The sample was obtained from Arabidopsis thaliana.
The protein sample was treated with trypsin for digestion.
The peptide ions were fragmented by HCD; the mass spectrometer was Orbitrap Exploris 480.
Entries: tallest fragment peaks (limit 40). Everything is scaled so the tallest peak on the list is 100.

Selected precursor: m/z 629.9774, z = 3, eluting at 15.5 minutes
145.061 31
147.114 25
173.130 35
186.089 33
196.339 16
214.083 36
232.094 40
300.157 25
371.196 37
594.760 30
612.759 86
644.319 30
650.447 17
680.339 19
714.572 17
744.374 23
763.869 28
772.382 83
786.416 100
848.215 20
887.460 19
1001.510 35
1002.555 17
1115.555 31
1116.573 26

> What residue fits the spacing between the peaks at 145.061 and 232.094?
The distance between the peaks is 87.033, which fits the residue mass of serine (S), 87.032.

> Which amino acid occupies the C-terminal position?
It is lysine (K).

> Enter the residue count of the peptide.
A total of 19 residues.

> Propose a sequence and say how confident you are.
SGSIGGAATANNTPEEQRK
Certainty: very high
Other possibilities: none

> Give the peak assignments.
- 147.114: y1
- 786.416: y6
- 887.460: y7
- 1001.510: y8
- 1115.555: y9
- 644.319: y11++
- 772.382: y15++
- 145.061: b2
- 232.094: b3
- 763.869: y15-NH3++
- 214.083: b3-H2O
- 186.089: internal AN

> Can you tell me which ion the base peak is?
m/z: 786.416 | Ion: y6 | Description: the last 6 residues (PEEQRK), charge 1+

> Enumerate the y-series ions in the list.
y1, y6, y7, y8, y9, y11 and y15.